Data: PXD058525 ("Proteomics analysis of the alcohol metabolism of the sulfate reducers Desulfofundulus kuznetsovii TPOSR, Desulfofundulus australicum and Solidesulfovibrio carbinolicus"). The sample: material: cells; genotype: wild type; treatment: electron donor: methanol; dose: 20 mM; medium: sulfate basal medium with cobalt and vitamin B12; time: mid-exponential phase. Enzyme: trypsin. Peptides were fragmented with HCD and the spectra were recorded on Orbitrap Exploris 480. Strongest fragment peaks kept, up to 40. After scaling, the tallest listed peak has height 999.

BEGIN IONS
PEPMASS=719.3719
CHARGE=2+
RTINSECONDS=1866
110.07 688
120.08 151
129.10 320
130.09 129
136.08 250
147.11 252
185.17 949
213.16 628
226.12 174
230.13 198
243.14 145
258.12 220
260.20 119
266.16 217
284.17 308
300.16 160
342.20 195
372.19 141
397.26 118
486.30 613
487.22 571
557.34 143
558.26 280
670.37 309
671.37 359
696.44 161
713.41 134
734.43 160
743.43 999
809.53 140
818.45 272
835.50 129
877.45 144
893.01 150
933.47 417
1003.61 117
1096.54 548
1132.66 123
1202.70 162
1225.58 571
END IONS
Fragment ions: {"120.08": "imm F", "129.10": "y1-18", "130.09": "y1-17", "136.08": "imm Y", "147.11": "y1", "185.17": "a2", "213.16": "b2", "243.14": "int. LE", "260.20": "y2", "342.20": "b3", "671.37": "y6", "818.45": "y7", "933.47": "y8", "1096.54": "y9", "1225.58": "y10"}
Peptide matches:
#1 VLEYDFNAPEIK 0.99
Formula: C67H100N14O21; Calculated monoisotopic mass: 1436.7187 Da; Precursor error: +7.3 ppm; Matched intensity: 45%